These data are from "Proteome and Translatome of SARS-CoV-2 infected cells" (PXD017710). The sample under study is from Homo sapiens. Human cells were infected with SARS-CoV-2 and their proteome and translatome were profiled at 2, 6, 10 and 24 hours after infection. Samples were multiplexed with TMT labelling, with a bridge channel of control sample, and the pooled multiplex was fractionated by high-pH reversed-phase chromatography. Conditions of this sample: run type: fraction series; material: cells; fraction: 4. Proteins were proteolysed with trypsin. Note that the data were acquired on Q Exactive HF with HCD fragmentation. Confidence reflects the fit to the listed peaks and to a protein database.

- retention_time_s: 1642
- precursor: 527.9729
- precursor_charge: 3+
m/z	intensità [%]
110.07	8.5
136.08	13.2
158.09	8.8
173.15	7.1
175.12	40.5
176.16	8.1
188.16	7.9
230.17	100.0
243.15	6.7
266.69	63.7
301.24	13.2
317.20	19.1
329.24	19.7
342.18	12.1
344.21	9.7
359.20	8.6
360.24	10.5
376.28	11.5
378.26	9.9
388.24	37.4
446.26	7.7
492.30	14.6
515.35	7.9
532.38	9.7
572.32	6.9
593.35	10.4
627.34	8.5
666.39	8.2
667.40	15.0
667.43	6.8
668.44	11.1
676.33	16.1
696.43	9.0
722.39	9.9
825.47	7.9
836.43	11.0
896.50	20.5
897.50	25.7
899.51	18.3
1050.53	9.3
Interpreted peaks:
- 175.12: y1
- 532.38: y2
- 266.69: y2(2+)
- 627.34: y8(2+)
- 329.24: b1
- 492.30: b2
- 593.35: b3
- 722.39: b4
- 836.43: b5
- 1050.53: b7
- 158.09: y1-NH3
- 515.35: y2-NH3
- 301.24: a1
- 136.08: immonium Y
- 230.17: intact tag
Leading candidate: [+229.1629]-VYTENVDK[+229.1629]R (99%)
Mods: a TMT 6/10/11-plex tag on the N-terminus and a TMT 6/10/11-plex tag on K8 | Theoretical neutral mass: 1580.8928 Da | Mass error: +2.6 ppm | Explained intensity: 52% | Bonds covered: 7 of 8 | Protein match: Extended synaptotagmin-2 (ESYT2, A0FGR8) | Location: 254-262 | Neutral mass: 1580.897 Da | Order not fixed by the main ion series: V6-D7